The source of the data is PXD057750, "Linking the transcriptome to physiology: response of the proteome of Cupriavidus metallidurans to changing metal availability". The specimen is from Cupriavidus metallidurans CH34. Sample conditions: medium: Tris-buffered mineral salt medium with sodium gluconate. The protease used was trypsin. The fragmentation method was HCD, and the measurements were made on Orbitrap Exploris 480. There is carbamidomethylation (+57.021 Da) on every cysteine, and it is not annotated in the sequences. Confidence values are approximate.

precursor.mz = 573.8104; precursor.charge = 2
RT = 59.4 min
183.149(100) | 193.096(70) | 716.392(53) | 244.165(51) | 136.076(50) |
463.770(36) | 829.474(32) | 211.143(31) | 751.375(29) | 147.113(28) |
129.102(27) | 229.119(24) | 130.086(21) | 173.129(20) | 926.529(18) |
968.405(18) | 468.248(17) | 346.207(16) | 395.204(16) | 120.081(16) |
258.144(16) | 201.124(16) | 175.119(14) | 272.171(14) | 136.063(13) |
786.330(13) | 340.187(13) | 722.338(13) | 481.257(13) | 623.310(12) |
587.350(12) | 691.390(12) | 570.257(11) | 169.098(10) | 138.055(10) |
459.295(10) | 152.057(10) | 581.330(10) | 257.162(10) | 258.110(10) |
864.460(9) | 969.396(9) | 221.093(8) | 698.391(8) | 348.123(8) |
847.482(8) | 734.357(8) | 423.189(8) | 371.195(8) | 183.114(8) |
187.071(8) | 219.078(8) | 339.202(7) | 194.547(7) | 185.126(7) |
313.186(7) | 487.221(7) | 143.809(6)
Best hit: GYPIEQLAQK, 99%
Formula: C52H83N13O16
Calculated mass: 1145.6081 Da
Backbone bonds with an ion: 7 of 9
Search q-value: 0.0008
Protein match: Citrate synthase (gltA, Q1LKG8)
Organism: Cupriavidus metallidurans
Identified fragments:
129.102	y1-H2O
130.086	y1-NH3
136.076	imm(Y)
147.113	y1
193.096	a2
221.093	b2
257.162	y2-H2O
258.144	y2-NH3
313.186	int. QLA
340.187	int. PIE
346.207	y3
371.195	int. IEQ
459.295	y4
463.770	y8++
468.248	int. PIEQ
581.330	int. PIEQL
587.350	y5
698.391	y6-H2O
716.392	y6
829.474	y7
926.529	y8